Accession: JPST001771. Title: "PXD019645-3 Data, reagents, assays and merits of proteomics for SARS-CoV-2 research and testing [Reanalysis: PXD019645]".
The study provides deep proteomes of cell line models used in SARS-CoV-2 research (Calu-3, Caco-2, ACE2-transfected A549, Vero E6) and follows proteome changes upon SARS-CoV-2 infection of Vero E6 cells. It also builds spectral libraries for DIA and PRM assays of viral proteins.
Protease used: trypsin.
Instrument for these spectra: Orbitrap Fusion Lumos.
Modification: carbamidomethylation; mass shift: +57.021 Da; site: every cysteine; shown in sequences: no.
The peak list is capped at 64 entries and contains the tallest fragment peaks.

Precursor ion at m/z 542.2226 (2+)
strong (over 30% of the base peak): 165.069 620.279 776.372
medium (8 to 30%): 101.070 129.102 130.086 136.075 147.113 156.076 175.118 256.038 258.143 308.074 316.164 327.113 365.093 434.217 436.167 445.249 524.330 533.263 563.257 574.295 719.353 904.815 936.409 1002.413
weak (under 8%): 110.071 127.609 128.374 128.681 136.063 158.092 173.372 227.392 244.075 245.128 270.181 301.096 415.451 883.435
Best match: M(+15.99)CGVGEQMR (prob. 99%)
Mods: oxidation on M1 | Theoretical neutral mass: 1082.4307 Da | Bond coverage: 7 of 8 | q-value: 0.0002
Fragment annotation:
  175.118 y1 +R
  434.217 y3 +QM
  563.257 y4 +E
  620.279 y5 +G
  719.353 y6 +V
  776.372 y7 +G
  936.409 y8 +C
  308.074 b2 +M(+15.99)C
  365.093 b3 +G
  158.092 y1-NH3
  244.075 b2-CH4SO
  301.096 b3-CH4SO
  101.070 immonium Q